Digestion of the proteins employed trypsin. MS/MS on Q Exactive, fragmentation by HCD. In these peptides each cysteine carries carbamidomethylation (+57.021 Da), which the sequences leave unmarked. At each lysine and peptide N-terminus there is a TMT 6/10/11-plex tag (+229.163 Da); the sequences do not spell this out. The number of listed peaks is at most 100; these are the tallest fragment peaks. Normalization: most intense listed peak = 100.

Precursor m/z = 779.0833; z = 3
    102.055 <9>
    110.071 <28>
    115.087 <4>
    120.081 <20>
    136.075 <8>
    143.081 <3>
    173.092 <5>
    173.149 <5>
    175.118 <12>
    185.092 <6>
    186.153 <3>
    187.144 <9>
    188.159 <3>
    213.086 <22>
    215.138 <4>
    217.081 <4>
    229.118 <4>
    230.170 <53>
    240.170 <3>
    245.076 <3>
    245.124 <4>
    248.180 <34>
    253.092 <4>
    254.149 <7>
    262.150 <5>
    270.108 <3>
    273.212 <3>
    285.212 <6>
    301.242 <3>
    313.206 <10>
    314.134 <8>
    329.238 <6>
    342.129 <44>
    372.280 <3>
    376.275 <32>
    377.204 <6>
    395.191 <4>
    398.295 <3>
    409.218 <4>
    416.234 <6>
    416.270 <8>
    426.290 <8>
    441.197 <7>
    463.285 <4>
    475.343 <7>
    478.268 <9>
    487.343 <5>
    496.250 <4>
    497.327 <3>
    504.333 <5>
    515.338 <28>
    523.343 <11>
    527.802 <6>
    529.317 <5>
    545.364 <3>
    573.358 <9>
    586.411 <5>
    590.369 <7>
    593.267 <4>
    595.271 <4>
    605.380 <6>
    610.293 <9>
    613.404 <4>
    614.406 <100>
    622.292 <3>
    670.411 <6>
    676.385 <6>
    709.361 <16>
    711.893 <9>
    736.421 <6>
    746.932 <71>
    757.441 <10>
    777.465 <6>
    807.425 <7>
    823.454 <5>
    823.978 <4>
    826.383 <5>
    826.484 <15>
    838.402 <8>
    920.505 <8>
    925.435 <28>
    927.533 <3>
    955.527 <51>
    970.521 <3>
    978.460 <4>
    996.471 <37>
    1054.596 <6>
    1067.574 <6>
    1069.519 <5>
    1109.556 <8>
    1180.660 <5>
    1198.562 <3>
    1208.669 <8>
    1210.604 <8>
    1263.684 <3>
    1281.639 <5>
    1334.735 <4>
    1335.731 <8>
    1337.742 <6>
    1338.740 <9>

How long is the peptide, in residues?
Peptide length = 20 residues.

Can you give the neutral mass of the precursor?
That works out to 2334.228 Da: (m/z − 1.00728) × 3.

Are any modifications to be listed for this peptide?
None to report.

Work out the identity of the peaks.
* 175.118 = y1 +R
* 262.150 = y2 +S
* 409.218 = y3 +F
* 496.250 = y4 +S
* 610.293 = y5 +N
* 709.361 = y6 +V
* 838.402 = y7 +E
* 925.435 = y8 +S
* 996.471 = y9 +A
* 1109.556 = y10 +I
* 1210.604 = y11 +T
* 1281.639 = y12 +A
* 329.238 = b1 +V
* 416.270 = b2 +S
* 515.338 = b3 +V
* 614.406 = b4 +V
* 826.484 = b6 +PD
* 955.527 = b7 +E
* 1054.596 = b8 +V
* 245.124 = y2-NH3
* 593.267 = y5-NH3
* 978.460 = y9-H2O
* 497.327 = b3-H2O
* 1208.669 = b10-H2O
* 301.242 = a1
* 487.343 = a3
* 586.411 = a4
* 927.533 = a7
* 342.129 = int PDE
* 441.197 = int VPDE
* 102.055 = immonium E
* 120.081 = immonium F
* 230.170 = intact tag

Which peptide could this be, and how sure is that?
VSVVPDEVATIASEVNSFSR
How sure: 99%
Likely interfering peptide: ADIFMFDEPSSYLDVK/3 at m/z 779.07, with y1 376.275, b2 416.234, y2 475.343, b3 529.317, y3 590.369, b4 676.385, b5 807.425, b7 1069.519, b8 1198.562